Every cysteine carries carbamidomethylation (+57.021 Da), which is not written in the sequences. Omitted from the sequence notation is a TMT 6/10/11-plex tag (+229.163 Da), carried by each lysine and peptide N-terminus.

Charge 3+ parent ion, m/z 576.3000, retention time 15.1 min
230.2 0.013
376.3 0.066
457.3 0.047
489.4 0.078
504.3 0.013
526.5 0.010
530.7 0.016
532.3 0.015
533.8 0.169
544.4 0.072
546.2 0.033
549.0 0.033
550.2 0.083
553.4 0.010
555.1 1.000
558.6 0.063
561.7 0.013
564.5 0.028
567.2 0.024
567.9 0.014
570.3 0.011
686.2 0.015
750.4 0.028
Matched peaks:
376.3: y1
750.4: y4
Rank 1: M(ox)REAEDM(ox)VQK [probable, 90%]
Formula: C65[13C]8H125N17[15N]2O24S2
Bonds covered: 2 of 9
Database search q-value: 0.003
Source protein: Mitotic spindle assembly checkpoint protein MAD1 (MAD1L1, Q9Y6D9)
Taxon: Homo sapiens
Observed mass: 1725.878 Da
Order not fixed by the main ion series: M1-D6, M7-Q9

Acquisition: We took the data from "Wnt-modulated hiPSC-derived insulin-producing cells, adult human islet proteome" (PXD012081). Origin (species): Homo sapiens. Recorded for this sample: run type: fraction series; material: hiPSC-derived pancreatic endocrine cells and adult pancreatic islets (mixed in TMT pool); extract: basic pH reversed-phase peptide fraction. Digestion: trypsin. MS instrument: Orbitrap Fusion | fragmentation: CID. Fragment tolerance: 0.5 m/z.